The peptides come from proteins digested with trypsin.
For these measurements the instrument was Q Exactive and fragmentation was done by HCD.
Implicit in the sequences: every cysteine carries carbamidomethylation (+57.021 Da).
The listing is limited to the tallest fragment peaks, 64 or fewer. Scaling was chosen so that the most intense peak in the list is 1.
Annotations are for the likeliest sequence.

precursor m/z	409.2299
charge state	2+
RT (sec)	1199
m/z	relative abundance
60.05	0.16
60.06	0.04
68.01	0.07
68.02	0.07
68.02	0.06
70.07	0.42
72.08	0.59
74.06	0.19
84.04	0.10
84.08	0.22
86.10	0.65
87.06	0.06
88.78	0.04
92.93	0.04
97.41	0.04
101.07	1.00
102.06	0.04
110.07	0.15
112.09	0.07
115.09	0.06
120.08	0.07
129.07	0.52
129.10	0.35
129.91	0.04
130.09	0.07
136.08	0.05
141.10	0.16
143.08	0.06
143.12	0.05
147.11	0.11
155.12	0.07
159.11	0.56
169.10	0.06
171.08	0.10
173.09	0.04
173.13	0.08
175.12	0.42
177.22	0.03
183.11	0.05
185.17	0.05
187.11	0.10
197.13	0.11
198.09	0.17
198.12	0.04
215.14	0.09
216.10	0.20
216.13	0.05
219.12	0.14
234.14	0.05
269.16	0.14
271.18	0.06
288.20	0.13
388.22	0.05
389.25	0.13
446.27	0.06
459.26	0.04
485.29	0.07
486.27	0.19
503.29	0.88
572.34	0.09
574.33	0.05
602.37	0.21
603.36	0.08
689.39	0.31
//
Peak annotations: imm(S) at 60.05, imm(V) at 72.08, imm(T) at 74.06, imm(L/I) at 86.10, imm(N) at 87.06, a2 at 101.07, imm(R-NH3) at 112.09, b2 at 129.07, int SV-CO at 159.11, int SV-H2O at 169.10, y1 at 175.12, int SV at 187.11, int TL-H2O at 197.13, b3-H2O at 198.09, int TL at 215.14, b3 at 216.10, y2-NH3 at 271.18, y2 at 288.20, y3 at 389.25, y4-H2O at 485.29, y4-NH3 at 486.27, y4 at 503.29, y5 at 602.37, y6 at 689.39
Best match: GASVNTLR - 99%
Elemental formula: C33H60N12O12; Calculated mass: 816.4454 Da; Precursor error: -0.1 ppm; Bonds covered: 6 of 7; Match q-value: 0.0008; Order not shown by the fragments: G1-A2